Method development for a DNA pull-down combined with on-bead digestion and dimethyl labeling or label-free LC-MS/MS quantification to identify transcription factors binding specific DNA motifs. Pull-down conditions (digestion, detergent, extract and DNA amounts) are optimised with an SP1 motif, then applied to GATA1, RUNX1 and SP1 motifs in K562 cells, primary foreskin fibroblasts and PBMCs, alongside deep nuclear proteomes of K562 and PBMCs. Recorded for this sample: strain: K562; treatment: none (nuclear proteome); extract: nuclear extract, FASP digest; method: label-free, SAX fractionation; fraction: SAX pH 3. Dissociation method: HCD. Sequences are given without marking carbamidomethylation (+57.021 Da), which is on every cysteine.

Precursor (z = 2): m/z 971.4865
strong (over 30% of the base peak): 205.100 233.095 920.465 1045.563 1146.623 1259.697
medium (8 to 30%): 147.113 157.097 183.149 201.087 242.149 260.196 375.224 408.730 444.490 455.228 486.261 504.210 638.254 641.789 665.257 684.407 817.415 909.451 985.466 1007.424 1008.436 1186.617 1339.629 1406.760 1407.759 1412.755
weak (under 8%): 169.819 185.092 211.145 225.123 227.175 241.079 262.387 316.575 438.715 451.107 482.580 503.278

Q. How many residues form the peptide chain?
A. 17 residues.

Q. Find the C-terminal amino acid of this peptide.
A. Lysine [K].

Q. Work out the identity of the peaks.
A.
147.113	y1
205.100	a2
227.175	internal LL
233.095	b2
242.149	internal LQ
260.196	y2
375.224	y3
486.261	y4-NH3
503.278	y4
665.257	b6-H2O
1045.563	y9
1146.623	y10
1259.697	y11
1406.760	y12
1407.759	y12 M+1

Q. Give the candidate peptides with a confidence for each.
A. TMTDSFLTGQMLLQDLK, probability 0.99

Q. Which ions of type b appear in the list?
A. b2.

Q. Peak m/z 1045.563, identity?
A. Peak at m/z 1045.563, assigned y9: the last 9 residues (GQMLLQDLK), charge 1+.

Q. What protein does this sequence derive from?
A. NADPH:adrenodoxin oxidoreductase, mitochondrial (FDXR, P22570), residues 410 to 426.

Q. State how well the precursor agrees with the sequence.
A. Theory gives m/z 971.4866; the error is then -0.1 ppm.